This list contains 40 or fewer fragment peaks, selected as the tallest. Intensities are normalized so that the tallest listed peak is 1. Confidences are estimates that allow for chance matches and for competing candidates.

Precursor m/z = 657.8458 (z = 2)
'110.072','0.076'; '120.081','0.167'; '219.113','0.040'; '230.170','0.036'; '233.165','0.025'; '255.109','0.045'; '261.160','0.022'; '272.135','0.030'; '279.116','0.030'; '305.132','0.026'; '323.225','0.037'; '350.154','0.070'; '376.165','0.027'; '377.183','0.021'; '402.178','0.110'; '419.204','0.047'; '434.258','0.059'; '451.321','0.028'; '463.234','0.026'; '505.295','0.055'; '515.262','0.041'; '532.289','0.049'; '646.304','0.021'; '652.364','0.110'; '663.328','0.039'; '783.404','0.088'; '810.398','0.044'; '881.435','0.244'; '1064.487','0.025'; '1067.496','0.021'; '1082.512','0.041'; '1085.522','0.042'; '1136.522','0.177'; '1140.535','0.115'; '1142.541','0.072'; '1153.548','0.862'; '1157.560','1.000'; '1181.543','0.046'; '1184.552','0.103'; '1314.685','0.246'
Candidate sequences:
  (tmtpro)-EAFMLFD(-h2o)R | 85%
Modifications: a TMTpro tag on the N-terminus and dehydration on D7
Molecular formula: C55[13C]7H92N12[15N]2O15S
Error: +0.6 ppm
Matched intensity: 34%
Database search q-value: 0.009
Protein match: Myosin light chain 3 (MYL3, P08590)
Position in protein: 56-63
Organism: Homo sapiens
Measured neutral mass: 1313.677 Da
Peaks accounted for: 120.081 Imm-F; 255.109 y2-NH3; 272.135 y2; 350.154 int AFM; 402.178 y3-NH3; 419.204 y3; 434.258 b1; 505.295 b2; 515.262 y4-NH3; 532.289 y4; 646.304 y5-NH3; 652.364 b3; 663.328 y5; 783.404 b4; 810.398 y6; 881.435 y7; 1314.685 precursor

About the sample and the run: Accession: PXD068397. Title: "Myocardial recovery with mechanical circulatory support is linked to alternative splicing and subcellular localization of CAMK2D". Sampled organism(s): Homo sapiens. Proteolysis: trypsin. What were the spectra measured on? Q Exactive HF-X. Processing: isotope clusters collapsed and converted to charge 1; other peaks left as measured.